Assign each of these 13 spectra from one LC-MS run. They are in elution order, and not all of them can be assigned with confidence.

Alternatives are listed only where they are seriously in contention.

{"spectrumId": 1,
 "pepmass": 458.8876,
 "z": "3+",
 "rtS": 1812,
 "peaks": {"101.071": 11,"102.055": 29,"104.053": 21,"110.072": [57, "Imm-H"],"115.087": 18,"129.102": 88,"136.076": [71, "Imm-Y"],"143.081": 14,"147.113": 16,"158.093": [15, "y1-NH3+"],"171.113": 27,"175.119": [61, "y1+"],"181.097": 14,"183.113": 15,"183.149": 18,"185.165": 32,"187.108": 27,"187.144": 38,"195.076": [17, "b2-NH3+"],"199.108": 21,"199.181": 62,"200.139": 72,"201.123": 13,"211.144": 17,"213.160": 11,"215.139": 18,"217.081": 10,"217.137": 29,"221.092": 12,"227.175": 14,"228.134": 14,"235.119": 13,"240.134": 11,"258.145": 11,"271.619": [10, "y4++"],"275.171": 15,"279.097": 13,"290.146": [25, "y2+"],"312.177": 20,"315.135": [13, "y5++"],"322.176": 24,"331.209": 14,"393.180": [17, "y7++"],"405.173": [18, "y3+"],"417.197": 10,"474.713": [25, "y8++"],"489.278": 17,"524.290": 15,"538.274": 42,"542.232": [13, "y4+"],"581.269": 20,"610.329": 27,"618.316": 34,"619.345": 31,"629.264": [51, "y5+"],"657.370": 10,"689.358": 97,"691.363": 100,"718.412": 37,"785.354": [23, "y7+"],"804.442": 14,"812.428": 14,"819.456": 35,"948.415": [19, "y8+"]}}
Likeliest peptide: NPTLYGVSHDDR via the M+1 peak [almost certain]

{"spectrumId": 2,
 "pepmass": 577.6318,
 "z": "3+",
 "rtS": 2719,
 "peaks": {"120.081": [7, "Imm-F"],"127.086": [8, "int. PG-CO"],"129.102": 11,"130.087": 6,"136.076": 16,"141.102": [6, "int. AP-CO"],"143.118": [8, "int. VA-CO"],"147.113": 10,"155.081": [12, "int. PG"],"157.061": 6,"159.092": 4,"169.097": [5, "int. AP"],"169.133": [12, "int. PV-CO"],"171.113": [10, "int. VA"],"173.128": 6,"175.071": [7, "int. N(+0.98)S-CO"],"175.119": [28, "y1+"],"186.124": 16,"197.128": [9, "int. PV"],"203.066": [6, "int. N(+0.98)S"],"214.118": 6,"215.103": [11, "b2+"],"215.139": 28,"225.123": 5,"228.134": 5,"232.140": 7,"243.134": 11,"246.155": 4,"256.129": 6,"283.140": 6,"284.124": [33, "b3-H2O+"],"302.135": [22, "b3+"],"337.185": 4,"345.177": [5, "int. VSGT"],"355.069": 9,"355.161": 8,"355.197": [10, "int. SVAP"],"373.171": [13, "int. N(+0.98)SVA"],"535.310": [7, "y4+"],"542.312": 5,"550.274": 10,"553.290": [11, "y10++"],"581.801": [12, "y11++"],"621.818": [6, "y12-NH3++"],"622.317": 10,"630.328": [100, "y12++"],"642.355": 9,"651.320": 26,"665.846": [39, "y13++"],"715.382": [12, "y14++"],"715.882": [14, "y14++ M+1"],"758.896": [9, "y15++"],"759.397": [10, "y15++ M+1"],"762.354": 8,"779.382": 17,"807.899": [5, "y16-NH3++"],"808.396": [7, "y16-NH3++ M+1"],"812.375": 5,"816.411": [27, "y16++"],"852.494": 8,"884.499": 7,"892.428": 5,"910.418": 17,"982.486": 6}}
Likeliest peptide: VN(+0.98)SVAPGPVSGTEGFRR [almost certain]

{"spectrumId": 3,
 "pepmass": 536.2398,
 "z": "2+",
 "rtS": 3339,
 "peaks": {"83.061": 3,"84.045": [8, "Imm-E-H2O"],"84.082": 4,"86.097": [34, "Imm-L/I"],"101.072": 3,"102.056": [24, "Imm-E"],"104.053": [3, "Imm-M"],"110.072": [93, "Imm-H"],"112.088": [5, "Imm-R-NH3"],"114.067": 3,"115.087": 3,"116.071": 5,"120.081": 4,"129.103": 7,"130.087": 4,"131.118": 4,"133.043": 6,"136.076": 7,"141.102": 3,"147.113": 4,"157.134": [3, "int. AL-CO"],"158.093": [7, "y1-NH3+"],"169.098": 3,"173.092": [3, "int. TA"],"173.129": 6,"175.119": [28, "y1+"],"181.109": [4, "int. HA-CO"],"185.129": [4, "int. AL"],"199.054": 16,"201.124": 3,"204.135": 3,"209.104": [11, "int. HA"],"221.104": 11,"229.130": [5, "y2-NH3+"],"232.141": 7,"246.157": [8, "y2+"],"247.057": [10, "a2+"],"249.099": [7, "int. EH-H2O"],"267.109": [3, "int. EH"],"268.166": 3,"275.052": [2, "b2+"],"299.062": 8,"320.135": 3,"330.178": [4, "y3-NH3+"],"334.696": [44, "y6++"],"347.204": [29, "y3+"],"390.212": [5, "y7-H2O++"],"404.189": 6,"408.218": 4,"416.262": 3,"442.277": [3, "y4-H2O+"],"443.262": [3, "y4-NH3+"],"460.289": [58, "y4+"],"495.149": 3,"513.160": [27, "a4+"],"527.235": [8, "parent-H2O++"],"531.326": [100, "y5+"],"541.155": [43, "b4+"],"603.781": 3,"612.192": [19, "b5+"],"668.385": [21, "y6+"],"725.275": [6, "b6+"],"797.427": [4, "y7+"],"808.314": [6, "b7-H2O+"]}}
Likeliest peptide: C(+39.99)MEHALTAR [more likely than not]

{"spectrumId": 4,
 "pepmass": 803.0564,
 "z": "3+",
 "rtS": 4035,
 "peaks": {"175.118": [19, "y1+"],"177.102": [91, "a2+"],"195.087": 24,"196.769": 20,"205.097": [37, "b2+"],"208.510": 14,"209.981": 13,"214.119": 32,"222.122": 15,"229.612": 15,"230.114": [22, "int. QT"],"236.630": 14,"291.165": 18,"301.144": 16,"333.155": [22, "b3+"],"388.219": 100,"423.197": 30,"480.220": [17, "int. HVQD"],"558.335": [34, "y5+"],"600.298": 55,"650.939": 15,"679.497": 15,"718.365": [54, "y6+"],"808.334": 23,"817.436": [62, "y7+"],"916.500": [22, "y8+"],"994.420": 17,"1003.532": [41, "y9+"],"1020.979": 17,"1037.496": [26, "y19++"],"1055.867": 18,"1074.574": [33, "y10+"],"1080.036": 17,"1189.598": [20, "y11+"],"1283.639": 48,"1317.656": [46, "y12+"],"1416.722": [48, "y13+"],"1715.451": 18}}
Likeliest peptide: GFQTSTC(+57.02)AHVQDASVVC(+57.02)AAQLR via the M+1 peak [highly likely]

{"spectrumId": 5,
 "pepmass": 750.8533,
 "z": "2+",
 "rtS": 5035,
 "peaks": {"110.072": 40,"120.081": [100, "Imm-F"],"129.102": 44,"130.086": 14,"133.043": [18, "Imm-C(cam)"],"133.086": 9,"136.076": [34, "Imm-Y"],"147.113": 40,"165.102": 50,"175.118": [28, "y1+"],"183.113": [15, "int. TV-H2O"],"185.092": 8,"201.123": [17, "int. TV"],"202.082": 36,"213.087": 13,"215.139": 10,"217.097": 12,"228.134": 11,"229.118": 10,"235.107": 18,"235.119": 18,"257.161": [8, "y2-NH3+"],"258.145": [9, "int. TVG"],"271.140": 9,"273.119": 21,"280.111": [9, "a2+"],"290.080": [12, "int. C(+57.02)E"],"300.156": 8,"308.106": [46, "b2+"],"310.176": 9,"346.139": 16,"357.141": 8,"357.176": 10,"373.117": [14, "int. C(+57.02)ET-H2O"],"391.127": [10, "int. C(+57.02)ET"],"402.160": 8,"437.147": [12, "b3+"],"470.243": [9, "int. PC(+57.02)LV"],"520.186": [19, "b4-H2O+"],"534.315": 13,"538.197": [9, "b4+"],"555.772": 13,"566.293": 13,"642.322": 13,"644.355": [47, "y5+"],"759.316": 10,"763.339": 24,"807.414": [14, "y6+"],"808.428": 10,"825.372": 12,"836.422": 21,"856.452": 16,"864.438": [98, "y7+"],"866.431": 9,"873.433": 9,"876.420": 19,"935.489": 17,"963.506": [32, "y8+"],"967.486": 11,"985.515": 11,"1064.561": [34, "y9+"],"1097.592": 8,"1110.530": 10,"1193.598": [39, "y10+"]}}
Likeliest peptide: FC(+57.02)ETVGYPC(+57.02)LVR [almost certain]

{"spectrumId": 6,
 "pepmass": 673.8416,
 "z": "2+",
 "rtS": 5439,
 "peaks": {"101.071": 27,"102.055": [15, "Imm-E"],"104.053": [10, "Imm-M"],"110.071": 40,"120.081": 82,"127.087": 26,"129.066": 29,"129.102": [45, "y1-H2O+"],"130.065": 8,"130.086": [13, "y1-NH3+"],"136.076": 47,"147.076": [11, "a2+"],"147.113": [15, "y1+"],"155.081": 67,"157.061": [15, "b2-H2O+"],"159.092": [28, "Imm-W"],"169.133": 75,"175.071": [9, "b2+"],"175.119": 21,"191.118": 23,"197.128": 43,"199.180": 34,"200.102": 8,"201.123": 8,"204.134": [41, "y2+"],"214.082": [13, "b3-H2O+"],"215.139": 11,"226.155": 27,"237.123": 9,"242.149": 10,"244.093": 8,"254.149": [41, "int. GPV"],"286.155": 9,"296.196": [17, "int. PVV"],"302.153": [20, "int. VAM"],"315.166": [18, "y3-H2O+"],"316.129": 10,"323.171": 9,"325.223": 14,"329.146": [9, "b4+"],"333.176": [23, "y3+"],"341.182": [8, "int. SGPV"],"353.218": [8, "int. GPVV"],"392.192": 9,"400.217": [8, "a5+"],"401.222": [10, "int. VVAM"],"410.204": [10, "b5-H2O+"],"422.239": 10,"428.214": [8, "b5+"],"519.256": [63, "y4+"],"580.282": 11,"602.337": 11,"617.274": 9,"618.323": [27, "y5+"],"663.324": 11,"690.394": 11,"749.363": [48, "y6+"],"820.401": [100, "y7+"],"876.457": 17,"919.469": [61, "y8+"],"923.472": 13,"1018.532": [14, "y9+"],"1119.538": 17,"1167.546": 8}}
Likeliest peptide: SSGPVVAMVWEGK [almost certain]

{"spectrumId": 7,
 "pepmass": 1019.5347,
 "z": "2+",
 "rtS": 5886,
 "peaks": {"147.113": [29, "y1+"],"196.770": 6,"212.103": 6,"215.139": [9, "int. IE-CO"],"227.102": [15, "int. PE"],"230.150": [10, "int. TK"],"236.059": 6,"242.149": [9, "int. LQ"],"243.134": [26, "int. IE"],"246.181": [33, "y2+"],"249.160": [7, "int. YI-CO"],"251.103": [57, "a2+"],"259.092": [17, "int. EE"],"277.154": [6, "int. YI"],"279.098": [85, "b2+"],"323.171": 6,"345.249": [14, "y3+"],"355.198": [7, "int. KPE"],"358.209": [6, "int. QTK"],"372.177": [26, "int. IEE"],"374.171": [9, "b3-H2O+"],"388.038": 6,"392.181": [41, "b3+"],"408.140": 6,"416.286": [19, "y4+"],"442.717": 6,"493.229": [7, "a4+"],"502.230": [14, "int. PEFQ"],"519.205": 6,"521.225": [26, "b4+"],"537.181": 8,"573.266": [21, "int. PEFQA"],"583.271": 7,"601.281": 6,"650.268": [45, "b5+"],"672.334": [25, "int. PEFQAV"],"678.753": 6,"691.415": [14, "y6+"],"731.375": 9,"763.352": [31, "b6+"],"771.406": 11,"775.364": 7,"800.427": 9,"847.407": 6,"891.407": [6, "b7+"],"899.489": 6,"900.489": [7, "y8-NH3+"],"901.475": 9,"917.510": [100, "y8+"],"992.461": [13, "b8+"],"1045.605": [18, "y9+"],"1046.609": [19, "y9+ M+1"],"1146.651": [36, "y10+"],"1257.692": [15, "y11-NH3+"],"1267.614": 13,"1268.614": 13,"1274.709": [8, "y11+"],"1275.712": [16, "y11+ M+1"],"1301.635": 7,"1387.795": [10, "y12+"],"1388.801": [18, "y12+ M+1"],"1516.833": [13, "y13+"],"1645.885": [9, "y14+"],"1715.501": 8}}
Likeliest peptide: DYIEELQTKPEFQAVVK via the M+1 peak [almost certain]

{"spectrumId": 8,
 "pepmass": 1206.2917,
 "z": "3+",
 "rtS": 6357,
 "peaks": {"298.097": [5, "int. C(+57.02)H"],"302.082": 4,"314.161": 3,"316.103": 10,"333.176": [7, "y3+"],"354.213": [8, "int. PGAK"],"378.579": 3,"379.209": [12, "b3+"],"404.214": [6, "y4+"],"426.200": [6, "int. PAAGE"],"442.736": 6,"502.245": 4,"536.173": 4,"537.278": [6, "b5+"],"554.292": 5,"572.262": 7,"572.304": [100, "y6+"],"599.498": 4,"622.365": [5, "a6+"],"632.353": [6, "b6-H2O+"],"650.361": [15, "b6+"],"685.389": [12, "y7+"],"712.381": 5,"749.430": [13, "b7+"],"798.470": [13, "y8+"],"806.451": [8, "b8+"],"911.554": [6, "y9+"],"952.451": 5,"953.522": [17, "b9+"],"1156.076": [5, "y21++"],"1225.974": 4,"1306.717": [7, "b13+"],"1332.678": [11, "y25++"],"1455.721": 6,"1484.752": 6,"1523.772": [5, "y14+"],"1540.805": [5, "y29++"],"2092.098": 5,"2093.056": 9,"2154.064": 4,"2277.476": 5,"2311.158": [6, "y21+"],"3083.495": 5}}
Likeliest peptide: LQHGTIVGFPGAKPYEGN(+0.98)ILEADC(+57.02)HILIPAAGEK [more likely than not]

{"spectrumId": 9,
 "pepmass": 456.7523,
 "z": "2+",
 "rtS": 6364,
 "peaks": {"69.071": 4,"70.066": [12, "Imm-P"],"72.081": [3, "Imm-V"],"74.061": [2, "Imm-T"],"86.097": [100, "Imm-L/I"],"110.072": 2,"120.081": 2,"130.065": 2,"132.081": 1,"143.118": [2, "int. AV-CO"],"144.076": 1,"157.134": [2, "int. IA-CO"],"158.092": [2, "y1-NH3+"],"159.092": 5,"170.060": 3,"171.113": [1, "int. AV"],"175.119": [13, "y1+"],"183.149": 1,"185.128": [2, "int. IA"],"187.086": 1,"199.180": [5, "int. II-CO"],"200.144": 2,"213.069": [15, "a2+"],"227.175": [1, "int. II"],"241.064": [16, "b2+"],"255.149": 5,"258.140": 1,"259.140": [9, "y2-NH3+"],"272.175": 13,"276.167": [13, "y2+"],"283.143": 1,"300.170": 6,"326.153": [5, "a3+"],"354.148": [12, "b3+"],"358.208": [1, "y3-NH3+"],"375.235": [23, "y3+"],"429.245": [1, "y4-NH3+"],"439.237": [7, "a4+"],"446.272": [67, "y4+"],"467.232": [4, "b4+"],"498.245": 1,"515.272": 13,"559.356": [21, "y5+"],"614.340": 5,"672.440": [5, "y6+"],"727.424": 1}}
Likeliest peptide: C(+39.99)PIIAVTR [more likely than not]

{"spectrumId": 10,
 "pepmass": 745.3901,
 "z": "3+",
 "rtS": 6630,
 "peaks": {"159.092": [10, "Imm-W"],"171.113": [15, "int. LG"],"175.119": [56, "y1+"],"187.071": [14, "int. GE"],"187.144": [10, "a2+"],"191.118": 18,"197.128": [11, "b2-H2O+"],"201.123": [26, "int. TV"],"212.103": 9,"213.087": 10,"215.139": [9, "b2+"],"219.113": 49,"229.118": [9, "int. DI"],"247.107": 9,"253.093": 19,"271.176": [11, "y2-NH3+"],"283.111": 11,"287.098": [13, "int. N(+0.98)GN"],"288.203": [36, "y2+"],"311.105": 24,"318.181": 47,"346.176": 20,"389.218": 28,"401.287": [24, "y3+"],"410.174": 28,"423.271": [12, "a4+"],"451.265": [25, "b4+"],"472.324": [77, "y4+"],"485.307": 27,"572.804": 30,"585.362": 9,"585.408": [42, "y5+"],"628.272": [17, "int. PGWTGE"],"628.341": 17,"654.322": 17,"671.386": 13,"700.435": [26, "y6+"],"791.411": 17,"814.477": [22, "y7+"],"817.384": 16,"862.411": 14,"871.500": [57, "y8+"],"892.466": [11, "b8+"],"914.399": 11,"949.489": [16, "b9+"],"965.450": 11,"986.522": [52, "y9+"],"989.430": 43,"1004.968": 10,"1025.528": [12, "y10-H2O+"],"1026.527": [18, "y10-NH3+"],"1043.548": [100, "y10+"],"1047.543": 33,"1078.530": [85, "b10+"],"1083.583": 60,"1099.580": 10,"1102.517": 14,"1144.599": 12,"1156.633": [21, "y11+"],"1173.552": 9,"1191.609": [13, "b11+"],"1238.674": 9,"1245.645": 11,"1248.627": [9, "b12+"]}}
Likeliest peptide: ITVHPGWTGELGN(+0.98)GNDIAILR [almost certain]

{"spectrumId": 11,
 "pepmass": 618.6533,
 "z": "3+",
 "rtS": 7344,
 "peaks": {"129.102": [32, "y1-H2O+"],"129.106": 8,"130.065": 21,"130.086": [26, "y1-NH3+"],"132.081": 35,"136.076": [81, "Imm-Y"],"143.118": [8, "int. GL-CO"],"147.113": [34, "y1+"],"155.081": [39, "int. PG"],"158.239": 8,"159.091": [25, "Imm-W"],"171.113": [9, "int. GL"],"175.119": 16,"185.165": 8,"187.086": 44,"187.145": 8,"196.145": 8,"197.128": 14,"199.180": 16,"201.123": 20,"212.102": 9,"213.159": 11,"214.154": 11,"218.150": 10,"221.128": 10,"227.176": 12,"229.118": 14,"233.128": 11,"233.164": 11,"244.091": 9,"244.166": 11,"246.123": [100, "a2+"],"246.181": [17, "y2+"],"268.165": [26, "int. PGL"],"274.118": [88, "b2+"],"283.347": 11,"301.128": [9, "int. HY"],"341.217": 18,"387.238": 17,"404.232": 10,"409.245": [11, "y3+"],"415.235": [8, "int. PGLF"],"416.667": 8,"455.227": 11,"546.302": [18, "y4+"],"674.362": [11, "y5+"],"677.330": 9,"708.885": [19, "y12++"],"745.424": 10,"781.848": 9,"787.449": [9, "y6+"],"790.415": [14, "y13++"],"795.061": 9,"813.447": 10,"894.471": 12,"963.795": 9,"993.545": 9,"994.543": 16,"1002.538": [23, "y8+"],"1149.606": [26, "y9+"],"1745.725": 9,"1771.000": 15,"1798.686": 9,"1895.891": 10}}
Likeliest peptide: SWYPGLFSQIQHYVK via the M+1 peak [almost certain]

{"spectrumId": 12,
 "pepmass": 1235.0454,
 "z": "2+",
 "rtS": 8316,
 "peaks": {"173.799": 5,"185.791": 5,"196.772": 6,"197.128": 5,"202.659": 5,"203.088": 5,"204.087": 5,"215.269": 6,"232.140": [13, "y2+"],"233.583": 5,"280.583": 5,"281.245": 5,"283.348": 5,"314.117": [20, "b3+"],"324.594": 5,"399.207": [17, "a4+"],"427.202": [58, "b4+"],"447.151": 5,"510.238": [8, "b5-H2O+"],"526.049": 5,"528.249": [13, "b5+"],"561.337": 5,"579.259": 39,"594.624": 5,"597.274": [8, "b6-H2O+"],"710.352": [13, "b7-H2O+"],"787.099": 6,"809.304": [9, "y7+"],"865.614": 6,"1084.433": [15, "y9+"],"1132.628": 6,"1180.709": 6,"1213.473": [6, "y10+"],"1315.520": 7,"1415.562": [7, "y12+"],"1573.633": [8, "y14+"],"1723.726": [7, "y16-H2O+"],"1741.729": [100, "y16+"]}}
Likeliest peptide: C(+39.99)AVITSIPASATTEFQC(+57.02)NGMDGR [about even]

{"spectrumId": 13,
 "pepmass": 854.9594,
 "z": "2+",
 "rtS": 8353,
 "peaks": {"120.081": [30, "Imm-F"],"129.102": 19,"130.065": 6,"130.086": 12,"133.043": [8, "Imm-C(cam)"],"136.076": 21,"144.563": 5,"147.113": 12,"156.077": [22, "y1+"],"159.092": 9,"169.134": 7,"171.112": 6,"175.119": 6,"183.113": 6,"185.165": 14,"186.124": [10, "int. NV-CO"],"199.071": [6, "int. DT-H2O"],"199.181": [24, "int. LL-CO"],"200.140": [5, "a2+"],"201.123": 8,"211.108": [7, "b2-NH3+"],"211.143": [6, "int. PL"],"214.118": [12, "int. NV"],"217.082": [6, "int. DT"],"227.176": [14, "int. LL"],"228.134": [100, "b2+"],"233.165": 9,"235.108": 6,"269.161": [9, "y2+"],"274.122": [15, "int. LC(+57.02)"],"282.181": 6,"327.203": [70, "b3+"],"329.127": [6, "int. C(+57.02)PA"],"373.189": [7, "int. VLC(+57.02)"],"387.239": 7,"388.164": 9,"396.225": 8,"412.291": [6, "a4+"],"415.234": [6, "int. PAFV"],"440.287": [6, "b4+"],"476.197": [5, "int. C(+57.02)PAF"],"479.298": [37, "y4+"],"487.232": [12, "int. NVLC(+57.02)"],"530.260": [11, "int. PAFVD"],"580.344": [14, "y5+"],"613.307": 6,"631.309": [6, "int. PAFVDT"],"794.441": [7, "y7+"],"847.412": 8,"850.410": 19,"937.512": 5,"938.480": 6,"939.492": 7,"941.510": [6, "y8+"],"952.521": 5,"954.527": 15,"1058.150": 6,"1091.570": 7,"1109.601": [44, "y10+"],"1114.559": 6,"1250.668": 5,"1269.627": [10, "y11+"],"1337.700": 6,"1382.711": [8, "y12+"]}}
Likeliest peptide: INVLC(+57.02)PAFVDTPLLH [almost certain]

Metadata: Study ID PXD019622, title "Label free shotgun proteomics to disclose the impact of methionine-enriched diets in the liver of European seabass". Sample organism: Dicentrarchus labrax. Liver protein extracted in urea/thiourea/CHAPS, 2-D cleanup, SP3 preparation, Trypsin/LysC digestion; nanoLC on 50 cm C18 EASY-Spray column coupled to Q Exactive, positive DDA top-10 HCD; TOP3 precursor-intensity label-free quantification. Sample conditions: material: liver; time: 85 days of feeding. Protein digestion was performed with trypsin. The measurements were made on Q Exactive.